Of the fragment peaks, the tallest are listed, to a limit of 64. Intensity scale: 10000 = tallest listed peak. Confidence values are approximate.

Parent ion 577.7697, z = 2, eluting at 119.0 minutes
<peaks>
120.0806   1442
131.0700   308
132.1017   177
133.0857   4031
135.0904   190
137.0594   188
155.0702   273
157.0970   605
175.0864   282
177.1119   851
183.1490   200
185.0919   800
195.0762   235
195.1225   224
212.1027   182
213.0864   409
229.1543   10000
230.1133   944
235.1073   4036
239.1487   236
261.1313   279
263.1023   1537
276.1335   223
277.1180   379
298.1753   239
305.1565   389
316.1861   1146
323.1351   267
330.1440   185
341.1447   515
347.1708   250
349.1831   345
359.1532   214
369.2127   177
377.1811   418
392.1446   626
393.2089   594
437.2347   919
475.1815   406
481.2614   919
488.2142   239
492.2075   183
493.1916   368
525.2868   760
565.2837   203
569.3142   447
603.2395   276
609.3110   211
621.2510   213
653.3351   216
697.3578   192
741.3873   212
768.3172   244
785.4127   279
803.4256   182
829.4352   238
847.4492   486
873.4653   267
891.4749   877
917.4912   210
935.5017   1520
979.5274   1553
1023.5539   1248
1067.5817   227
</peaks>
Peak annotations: 132.1017 is y1 +L | 229.1543 is y2 +P | 316.1861 is y3 +S | 263.1023 is b2 +DF | 392.1446 is b3 +E | 493.1916 is b4 +T | 621.2510 is b5 +Q | 768.3172 is b6 +F | 298.1753 is y3-H2O | 369.2127 is y4-H2O | 475.1815 is b4-H2O | 603.2395 is b5-H2O | 235.1073 is a2 | 157.0970 is internal SP-CO | 185.0919 is internal SP | 212.1027 is internal TQ-H2O | 230.1133 is internal TQ | 276.1335 is internal QF | 277.1180 is internal FE | 341.1447 is internal ETQ-H2O | 347.1708 is internal QFA | 359.1532 is internal ETQ | 377.1811 is internal TQF | 120.0806 is imm. F
First choice: DFETQFASPL - 0.99
Calculated mass: 1153.5292 Da
Cleavages seen: 8 of 9
Protein's organism: Marchantia polymorpha

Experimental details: This one is from Marchantia polymorpha. The protein sample was treated with trypsin for digestion. Instrument used: Orbitrap Exploris 480. Fragmentation used: HCD.